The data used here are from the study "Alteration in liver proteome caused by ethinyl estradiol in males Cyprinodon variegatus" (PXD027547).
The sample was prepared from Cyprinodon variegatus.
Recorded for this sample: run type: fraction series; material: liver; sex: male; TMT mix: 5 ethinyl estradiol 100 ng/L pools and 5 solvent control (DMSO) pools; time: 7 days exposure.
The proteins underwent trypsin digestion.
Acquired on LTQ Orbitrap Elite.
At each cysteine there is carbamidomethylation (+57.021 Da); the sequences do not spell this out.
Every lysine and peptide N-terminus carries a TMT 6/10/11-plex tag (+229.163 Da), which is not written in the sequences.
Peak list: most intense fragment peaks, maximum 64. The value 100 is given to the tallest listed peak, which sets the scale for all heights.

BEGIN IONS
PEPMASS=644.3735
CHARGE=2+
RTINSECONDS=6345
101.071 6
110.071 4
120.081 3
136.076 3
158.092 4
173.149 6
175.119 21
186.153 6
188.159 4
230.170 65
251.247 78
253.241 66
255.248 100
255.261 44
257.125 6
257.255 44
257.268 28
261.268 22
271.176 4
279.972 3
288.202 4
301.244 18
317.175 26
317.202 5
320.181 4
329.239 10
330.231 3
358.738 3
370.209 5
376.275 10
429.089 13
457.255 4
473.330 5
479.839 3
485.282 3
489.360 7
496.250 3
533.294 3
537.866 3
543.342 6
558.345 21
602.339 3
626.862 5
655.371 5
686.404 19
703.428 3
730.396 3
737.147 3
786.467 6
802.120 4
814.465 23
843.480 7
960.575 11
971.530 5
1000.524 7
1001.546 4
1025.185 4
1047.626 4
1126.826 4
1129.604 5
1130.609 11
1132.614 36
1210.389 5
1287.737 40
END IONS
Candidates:
1. SQLQQWIR (highly likely)
Chemical formula: C55[13C]4H95N16[15N]O15
Intensity explained: 28%
Backbone bonds with an ion: 7 of 7
Protein match: Torsin (A0A3Q2CRN0)
Location: 150-157
Annotation:
* 101.07 = Q immonium
* 158.09 = y1-NH3
* 175.12 = y1
* 230.17 = intact tag
* 271.18 = y2-NH3
* 288.20 = y2
* 317.20 = b1
* 457.26 = y3-NH3
* 558.35 = b3
* 602.34 = y4
* 686.40 = b4
* 730.40 = y5
* 786.47 = a5
* 814.47 = b5
* 843.48 = y6
* 971.53 = y7
* 1000.52 = b6
* 1287.74 = p